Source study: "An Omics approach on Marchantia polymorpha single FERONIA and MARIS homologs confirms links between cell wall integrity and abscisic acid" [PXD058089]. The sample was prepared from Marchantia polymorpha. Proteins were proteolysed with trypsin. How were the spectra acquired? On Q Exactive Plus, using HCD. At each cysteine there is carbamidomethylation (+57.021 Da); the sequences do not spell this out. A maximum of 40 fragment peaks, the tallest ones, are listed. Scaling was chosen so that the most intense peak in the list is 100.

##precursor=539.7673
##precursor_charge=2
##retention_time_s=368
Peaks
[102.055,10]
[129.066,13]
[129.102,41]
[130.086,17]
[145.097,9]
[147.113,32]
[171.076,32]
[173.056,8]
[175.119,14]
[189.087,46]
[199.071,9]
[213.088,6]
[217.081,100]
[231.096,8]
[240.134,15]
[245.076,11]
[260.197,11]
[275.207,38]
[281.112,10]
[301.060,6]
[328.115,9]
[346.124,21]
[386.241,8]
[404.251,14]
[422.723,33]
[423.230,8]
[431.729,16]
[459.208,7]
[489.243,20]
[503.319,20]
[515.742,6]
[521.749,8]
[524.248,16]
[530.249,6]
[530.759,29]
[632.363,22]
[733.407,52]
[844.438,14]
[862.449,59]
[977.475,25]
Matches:
1. TDETEVEKK (0.99)
Elemental formula: C44H75N11O20 | Matched intensity: 80% | Cleavages seen: 8 of 8
Ion assignments: 102.055 is Imm-E; 129.102 is y_1-H2O; 130.086 is y_1-NH3; 147.113 is y_1; 189.087 is a_2; 199.071 is b_2-H2O; 213.088 is internal ET-H2O; 217.081 is b_2; 231.096 is internal ET; 245.076 is internal DE; 275.207 is y_2; 328.115 is b_3-H2O; 346.124 is b_3; 386.241 is y_3-H2O; 404.251 is y_3; 422.723 is y_7-H2O^2; 431.729 is y_7^2; 459.208 is internal ETEV; 489.243 is y_8^2; 503.319 is y_4; 530.759 is precursor-H2O^2; 632.363 is y_5; 733.407 is y_6; 844.438 is y_7-H2O; 862.449 is y_7; 977.475 is y_8